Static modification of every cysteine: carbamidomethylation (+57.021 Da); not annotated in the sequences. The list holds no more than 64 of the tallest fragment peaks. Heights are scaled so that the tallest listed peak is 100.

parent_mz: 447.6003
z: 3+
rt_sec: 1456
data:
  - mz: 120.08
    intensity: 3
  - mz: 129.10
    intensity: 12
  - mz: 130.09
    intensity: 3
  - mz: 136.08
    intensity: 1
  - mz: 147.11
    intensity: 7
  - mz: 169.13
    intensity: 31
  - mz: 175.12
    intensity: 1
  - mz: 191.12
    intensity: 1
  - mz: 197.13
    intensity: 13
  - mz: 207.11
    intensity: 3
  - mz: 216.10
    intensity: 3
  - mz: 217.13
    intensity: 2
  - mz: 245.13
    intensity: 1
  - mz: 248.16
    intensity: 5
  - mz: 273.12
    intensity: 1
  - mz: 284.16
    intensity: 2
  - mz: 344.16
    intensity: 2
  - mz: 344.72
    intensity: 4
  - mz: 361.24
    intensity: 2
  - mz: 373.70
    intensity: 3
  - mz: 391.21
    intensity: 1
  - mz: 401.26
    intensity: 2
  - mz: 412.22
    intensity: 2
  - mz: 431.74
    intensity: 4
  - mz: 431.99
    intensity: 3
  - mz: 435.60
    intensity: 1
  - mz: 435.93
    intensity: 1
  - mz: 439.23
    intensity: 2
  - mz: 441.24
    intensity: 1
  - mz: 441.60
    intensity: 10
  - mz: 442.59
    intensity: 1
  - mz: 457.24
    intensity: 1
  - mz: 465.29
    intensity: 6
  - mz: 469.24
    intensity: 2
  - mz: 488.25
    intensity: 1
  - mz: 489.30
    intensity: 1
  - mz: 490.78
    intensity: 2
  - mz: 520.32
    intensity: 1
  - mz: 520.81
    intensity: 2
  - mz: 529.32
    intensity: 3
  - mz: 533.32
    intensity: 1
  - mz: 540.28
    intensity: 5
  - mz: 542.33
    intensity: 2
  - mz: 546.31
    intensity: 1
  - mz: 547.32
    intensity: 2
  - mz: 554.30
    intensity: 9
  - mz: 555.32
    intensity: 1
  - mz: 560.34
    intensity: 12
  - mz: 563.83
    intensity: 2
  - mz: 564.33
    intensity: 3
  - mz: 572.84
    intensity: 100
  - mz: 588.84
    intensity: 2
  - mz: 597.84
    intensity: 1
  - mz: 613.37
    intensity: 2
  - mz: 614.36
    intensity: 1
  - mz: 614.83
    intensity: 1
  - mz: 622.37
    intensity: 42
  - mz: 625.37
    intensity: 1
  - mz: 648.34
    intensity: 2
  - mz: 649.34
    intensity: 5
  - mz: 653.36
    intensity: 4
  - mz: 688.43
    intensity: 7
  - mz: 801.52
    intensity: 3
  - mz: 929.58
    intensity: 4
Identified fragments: y1 (147.11), y2 (248.16), y3 (361.24), y4 (489.30), y5 (560.34), y6 (688.43), y6 2+ (344.72), y7 (801.52), y7 2+ (401.26), y9 (929.58), y9 2+ (465.29), y10 2+ (529.32), y11 2+ (572.84), y12 2+ (622.37), b2 (197.13), b3 (284.16), b4 (412.22), b5 (469.24), b6 (540.28), b7 (653.36), b10 2+ (490.78), b11 2+ (547.32), b12 2+ (597.84), y1-H2O (129.10), y1-NH3 (130.09), y5-H2O (542.33), y10-H2O 2+ (520.32), y10-NH3 2+ (520.81), y11-H2O 2+ (563.83), y11-NH3 2+ (564.33), y12-H2O 2+ (613.37), b12-H2O 2+ (588.84), a2 (169.13), a7 (625.37), precursor-H2O 3+ (441.60), internal SQ (216.10), internal SQG (273.12), internal SQGA (344.16)
Sequence: PVSQGALKAQLTK, high
Elemental formula: C59H105N17O18; Calculated mass: 1339.7823 Da; Precursor mass error: -2.4 ppm; Explained intensity: 85%

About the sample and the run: The sample: run type: standard. Dissociation method: HCD. The peptides are synthetic standards.